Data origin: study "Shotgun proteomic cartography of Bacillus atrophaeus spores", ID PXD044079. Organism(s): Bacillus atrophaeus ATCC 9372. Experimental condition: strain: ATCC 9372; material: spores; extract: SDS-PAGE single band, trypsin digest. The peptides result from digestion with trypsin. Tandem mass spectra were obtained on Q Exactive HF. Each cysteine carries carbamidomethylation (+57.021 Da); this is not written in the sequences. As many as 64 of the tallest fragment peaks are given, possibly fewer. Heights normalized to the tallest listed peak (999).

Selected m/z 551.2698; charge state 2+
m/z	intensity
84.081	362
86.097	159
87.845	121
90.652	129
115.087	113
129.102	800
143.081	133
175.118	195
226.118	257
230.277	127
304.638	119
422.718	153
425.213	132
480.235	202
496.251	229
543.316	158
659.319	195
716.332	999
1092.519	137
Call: AADKGYASYR [confident, 99%]
Modified residues: none
Elemental formula: C48H72N14O16
Monoisotopic mass: 1100.5251 Da
Intensity explained: 57%
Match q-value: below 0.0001
Source protein: Dehydrogenase (BATR1942_00615, A0ABM5LTB2)
Position in protein: 193-202
Annotated peaks:
84.081	362	imm. K-NH3
86.097	159	none
87.845	121	none
90.652	129	none
115.087	113	a2
129.102	800	none
143.081	133	b2
175.118	195	y1
226.118	257	none
230.277	127	none
304.638	119	none
422.718	153	y7²⁺
425.213	132	y3
480.235	202	y8²⁺
496.251	229	y4
543.316	158	none
659.319	195	y5
716.332	999	y6
1092.519	137	none